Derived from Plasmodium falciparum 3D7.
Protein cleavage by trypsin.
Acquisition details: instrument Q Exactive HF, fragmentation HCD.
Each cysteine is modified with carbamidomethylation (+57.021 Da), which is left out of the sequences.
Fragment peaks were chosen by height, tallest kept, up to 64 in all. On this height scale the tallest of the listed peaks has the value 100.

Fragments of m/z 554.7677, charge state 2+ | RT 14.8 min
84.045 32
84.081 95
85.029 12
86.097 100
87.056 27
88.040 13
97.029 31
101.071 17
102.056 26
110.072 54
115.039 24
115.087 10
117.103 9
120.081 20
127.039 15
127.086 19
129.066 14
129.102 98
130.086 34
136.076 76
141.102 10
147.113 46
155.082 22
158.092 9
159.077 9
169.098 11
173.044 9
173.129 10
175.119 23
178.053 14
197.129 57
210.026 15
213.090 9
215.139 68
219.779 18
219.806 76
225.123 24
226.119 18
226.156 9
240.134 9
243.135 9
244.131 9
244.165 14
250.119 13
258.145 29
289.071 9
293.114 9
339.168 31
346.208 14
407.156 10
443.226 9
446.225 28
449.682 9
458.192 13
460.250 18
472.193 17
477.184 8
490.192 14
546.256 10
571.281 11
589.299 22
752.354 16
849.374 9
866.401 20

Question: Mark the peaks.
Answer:
86.097 → L/I immonium
129.102 → y1-H2O
84.081 → K-NH3 immonium
136.076 → Y immonium
215.139 → a2
147.113 → y1
130.086 → y1-NH3
84.045 → E-H2O immonium
339.168 → b3-H2O
258.145 → y2-NH3
87.056 → N immonium
102.056 → a1
225.123 → b2-H2O
589.299 → y5
866.401 → y7
460.250 → y4
101.071 → Q immonium
752.354 → y6
346.208 → y3
571.281 → y5-H2O
407.156 → int NYE
546.256 → precursor-NH3^2
849.374 → y7-NH3
243.135 → b2
443.226 → y4-NH3

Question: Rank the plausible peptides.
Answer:
#1 ELNYENAQK (confidence 0.99)

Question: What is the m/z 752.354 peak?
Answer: mz=752.354; ion=y6; description=the last 6 residues (YENAQK), charge 1+

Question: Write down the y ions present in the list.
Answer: y1, y3, y4, y5, y6 and y7.

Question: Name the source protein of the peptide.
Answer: arginine--tRNA ligase (PF3D7_1218600, Q8I5M2), residues 57 to 65.

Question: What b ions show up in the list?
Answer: b2.